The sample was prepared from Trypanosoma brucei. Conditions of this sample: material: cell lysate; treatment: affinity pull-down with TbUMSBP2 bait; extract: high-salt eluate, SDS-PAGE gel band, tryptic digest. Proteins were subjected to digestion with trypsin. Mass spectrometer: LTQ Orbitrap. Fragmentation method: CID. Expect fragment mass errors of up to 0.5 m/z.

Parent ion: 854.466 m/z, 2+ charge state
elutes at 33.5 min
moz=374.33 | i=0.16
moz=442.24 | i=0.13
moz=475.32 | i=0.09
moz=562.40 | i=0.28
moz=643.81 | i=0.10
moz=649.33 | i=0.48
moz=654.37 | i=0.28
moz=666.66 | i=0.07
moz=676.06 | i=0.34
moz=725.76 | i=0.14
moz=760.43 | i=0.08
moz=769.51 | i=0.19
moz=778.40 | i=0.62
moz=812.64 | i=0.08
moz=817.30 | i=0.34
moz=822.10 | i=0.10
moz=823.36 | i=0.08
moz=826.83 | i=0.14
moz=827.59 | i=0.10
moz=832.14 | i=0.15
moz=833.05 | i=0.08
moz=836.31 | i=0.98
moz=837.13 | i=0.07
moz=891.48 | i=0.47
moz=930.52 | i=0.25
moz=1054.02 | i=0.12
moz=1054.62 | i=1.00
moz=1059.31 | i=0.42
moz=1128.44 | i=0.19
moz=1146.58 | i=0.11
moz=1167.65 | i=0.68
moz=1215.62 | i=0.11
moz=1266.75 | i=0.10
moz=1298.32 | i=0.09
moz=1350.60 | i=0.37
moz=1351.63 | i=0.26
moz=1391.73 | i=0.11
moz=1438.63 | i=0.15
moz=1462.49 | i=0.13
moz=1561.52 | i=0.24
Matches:
1. VAVGDVIYIESSTGAVK	confident, 99%
PTMs: none
Chemical formula: C76H126N18O26
Intensity explained: 64%
Bond coverage: 13 of 16
Source protein: RuvB-like helicase (Tb04.2L9.390, Q581V4)
Protein's organism: Trypanosoma brucei
Order taken from the database: V1-A2, G4-D5, V16-K17
Ion assignments: 374.33 y4, 475.32 y5 +T, 562.40 y6 +S, 649.33 y7 +S, 778.40 y8 +E, 891.48 y9 +I, 1054.62 y10 +Y, 1167.65 y11 +I, 1266.75 y12 +V, 1438.63 y14 +GD, 769.51 y15 2+ +V, 442.24 b5, 654.37 b7 +VI, 817.30 b8 +Y, 930.52 b9 +I, 1059.31 b10 +E, 1146.58 b11 +S, 1391.73 b14 +STG, 1462.49 b15 +A, 760.43 y8-H2O, 1128.44 b11-H2O, 1215.62 b12-H2O